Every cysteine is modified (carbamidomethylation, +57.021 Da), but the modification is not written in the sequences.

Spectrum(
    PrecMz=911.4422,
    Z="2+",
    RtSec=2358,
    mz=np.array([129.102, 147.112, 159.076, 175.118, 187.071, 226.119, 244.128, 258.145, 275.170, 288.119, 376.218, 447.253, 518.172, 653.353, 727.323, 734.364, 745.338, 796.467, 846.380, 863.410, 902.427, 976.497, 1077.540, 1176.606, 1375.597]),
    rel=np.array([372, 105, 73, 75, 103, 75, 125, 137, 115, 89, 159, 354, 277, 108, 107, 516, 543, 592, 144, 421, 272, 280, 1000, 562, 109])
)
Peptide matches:
- DATDDKVTIESAEATQK [99%]
Mods: none
Elemental formula: C74H124N20O33
Precursor error: +3.2 ppm
Explained intensity: 87%
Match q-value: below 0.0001
Species: Solanum lycopersicum
Observed mass: 1820.870 Da
Fragment ions:
  147.11 y1
  275.17 y2
  376.22 y3
  447.25 y4
  734.36 y7
  863.41 y8
  976.50 y9
  1077.54 y10
  1176.61 y11
  187.07 b2
  288.12 b3
  518.17 b5
  745.34 b7
  846.38 b8
  1375.60 b13
  129.10 y1-H2O
  258.15 y2-NH3
  727.32 b7-H2O
  159.08 a2
  902.43 p-H2O^2+
  244.13 int DK

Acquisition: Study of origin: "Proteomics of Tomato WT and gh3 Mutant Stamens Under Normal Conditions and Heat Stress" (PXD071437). The sample was obtained from Solanum lycopersicum. Recorded for this sample: strain: Micro-Tom; material: stamens from 10 mm floral buds. The proteins were cleaved with trypsin. Measurements were performed with Q Exactive as the instrument.